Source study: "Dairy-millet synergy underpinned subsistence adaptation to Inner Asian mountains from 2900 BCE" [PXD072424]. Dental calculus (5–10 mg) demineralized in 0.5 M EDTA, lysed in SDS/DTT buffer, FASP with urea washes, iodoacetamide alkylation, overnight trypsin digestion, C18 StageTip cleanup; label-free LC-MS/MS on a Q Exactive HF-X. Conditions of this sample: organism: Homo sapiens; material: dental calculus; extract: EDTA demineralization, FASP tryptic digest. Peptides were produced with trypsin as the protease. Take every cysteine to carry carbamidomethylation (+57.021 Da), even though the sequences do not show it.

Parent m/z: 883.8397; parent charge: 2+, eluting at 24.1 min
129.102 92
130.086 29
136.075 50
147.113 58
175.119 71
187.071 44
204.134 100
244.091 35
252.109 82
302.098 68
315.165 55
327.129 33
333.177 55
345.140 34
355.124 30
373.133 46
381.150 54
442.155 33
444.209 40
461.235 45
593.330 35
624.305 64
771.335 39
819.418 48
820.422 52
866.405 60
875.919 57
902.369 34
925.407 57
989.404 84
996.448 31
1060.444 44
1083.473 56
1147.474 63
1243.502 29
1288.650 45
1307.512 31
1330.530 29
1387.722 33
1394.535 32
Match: ADGESCSASMM[Oxidation]YQEGK
Estimated probability: 80%
Other possibilities: ADGESCSASM[Oxidation]MYQEGK 15%
Positional isomers that this scan does not fully resolve.
Observed mass: 1765.665 Da
Ion assignments, assuming the first:
mz,ion
204.134,y2
129.102,y1-H2O
989.404,y8
302.098,int(DGE)
1147.474,y10
147.113,y1
925.407,y8-CH4SO
1083.473,y10-CH4SO
333.177,y3
315.165,y3-H2O
136.075,Y immonium
373.133,b4
461.235,y4
1060.444,y9
187.071,b2
444.209,y4-NH3
771.335,y6
244.091,b3
345.140,a4
902.369,y7
442.155,b5-H2O
1394.535,y12
996.448,y9-CH4SO
1307.512,y11
355.124,b4-H2O
1330.530,y12-CH4SO
1243.502,y11-CH4SO
130.086,y1-NH3